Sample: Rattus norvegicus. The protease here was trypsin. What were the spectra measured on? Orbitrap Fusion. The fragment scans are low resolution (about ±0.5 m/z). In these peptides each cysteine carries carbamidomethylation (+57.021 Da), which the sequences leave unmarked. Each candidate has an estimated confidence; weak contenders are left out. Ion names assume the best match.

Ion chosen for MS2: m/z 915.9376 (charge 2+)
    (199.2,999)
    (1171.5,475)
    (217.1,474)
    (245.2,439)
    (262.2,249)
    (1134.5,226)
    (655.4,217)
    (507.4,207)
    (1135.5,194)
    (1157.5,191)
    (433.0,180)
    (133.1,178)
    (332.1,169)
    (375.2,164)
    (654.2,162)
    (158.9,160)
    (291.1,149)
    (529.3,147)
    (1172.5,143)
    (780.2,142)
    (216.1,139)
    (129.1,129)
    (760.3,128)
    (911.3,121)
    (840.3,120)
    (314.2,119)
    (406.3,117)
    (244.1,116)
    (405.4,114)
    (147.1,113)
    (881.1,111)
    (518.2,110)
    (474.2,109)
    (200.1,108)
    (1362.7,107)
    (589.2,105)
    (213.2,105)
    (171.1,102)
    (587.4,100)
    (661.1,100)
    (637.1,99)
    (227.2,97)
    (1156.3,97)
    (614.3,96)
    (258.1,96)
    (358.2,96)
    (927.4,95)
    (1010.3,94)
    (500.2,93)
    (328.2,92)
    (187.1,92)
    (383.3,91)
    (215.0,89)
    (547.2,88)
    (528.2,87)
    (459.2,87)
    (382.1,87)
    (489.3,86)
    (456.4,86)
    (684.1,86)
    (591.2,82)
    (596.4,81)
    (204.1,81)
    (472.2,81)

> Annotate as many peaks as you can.
147.1,y1 +K
204.1,y2 +G
291.1,y3 +S
406.3,y4 +D
654.2,y6 +FT
840.3,y7 +W
927.4,y8 +S
1171.5,y10 +PF
216.1,b3 +TGG
547.2,b6 +SPF
129.1,y1-H2O
187.1,y2-NH3
382.1,b5-H2O
529.3,b6-H2O
1172.5,y10 13C

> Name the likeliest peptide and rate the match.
{"TGGSPFLPFSWFTDSGK": "very strong"}

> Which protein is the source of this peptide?
Sterile alpha motif domain-containing protein 14 (Samd14, Q5BJU3), residues 230 to 246.

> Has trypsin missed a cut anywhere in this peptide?
None.

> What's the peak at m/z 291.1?
The peak at m/z 291.1 belongs to y3, i.e. the last 3 residues (SGK), charge 1+.

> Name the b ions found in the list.
b3 and b6.